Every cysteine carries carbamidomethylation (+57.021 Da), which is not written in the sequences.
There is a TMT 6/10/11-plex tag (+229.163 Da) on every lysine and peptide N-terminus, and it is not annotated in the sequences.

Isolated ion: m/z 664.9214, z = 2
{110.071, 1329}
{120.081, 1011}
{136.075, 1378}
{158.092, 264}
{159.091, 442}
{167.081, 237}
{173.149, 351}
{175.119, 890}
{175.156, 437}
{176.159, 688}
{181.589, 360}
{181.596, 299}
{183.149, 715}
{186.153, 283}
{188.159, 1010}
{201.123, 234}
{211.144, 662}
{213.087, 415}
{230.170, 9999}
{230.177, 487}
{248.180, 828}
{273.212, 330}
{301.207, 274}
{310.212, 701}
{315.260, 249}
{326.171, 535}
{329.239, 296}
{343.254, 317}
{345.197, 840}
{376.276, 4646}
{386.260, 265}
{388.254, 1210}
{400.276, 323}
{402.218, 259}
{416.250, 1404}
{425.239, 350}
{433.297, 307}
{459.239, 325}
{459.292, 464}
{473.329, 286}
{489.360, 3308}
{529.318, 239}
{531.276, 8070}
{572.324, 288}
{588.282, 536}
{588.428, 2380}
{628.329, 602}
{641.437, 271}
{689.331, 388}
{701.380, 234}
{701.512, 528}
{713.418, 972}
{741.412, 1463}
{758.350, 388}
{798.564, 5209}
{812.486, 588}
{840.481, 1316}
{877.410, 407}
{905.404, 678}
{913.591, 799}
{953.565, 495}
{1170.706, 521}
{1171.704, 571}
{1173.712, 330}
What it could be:
1. WDPIVLK | very high
Mods: only the fixed ones
Precursor mass error: +1.0 ppm
Explained intensity: 71%
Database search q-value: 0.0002
Protein's organism: Sus scrofa
Residues whose order the peaks leave open: none
Identified fragments:
{110.071, 1329} = unassigned
{120.081, 1011} = unassigned
{136.075, 1378} = unassigned
{158.092, 264} = unassigned
{159.091, 442} = imm. W
{167.081, 237} = unassigned
{173.149, 351} = unassigned
{175.119, 890} = unassigned
{175.156, 437} = unassigned
{176.159, 688} = unassigned
{181.589, 360} = unassigned
{181.596, 299} = unassigned
{183.149, 715} = int PI-CO
{186.153, 283} = unassigned
{188.159, 1010} = unassigned
{201.123, 234} = unassigned
{211.144, 662} = int PI
{213.087, 415} = int DP
{230.170, 9999} = whole tag
{230.177, 487} = unassigned
{248.180, 828} = unassigned
{273.212, 330} = unassigned
{301.207, 274} = unassigned
{310.212, 701} = int PIV
{315.260, 249} = unassigned
{326.171, 535} = int DPI
{329.239, 296} = unassigned
{343.254, 317} = unassigned
{345.197, 840} = unassigned
{376.276, 4646} = y1
{386.260, 265} = unassigned
{388.254, 1210} = a1
{400.276, 323} = unassigned
{402.218, 259} = unassigned
{416.250, 1404} = b1
{425.239, 350} = int DPIV
{433.297, 307} = unassigned
{459.239, 325} = unassigned
{459.292, 464} = unassigned
{473.329, 286} = unassigned
{489.360, 3308} = y2
{529.318, 239} = unassigned
{531.276, 8070} = b2
{572.324, 288} = unassigned
{588.282, 536} = unassigned
{588.428, 2380} = y3
{628.329, 602} = b3
{641.437, 271} = unassigned
{689.331, 388} = unassigned
{701.380, 234} = unassigned
{701.512, 528} = y4
{713.418, 972} = a4
{741.412, 1463} = b4
{758.350, 388} = unassigned
{798.564, 5209} = y5
{812.486, 588} = a5
{840.481, 1316} = b5
{877.410, 407} = unassigned
{905.404, 678} = unassigned
{913.591, 799} = y6
{953.565, 495} = b6
{1170.706, 521} = unassigned
{1171.704, 571} = unassigned
{1173.712, 330} = unassigned

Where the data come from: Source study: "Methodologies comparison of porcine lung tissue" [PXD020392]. Source organism: Sus scrofa domesticus. Proteins were digested with trypsin. MS instrument: Orbitrap Fusion Lumos | fragmentation: HCD.